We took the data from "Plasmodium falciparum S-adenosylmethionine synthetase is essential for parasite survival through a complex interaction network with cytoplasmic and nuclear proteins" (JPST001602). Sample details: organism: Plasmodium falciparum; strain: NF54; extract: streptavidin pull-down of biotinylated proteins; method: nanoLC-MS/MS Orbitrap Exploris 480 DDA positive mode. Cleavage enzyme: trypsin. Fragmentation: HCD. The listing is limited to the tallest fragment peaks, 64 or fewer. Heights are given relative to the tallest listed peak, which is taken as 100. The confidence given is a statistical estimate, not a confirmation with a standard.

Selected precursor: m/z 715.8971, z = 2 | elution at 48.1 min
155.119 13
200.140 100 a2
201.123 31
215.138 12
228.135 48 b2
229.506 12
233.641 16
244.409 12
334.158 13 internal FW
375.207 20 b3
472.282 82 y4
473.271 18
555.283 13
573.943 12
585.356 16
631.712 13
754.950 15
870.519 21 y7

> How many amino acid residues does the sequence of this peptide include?
The peptide is 11 residues long.

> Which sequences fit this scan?
#1 NIFWWVLPLDK 99%